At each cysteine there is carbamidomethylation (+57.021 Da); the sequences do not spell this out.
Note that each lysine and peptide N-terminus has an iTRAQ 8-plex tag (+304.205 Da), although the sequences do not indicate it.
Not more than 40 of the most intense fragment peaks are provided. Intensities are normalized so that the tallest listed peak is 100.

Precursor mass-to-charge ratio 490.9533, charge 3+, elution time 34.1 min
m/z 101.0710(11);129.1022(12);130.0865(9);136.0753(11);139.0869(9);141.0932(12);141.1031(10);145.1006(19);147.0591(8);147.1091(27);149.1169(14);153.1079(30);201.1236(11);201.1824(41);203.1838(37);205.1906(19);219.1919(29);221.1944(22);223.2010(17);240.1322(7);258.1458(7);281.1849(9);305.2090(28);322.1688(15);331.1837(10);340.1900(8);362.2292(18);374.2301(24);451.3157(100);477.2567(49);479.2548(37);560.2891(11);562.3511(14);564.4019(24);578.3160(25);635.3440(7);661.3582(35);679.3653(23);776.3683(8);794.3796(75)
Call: GDTTDLLK
ID confidence: probable, 90%
Backbone bonds with an ion: 7 of 7
Neutral mass: 1469.838 Da
Fragment ions: y1+ = 451.3157, y2+ = 564.4019, b1+ = 362.2292, b2+ = 477.2567, b3+ = 578.3160, b4+ = 679.3653, b5+ = 794.3796, b3-H2O+ = 560.2891, b4-H2O+ = 661.3582, b5-H2O+ = 776.3683, cleaved tag = 305.2090

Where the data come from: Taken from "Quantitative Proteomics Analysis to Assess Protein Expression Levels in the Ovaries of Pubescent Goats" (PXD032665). Species of origin: Capra hircus. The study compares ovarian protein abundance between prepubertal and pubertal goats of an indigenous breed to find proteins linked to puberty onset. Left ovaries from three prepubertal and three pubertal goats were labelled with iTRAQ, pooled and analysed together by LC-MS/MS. Experimental condition: strain: Anhui white goat; material: ovary; itraq mix: prepubertal and pubertal ovaries. Protein cleavage by trypsin. Acquisition was done on Q Exactive HF.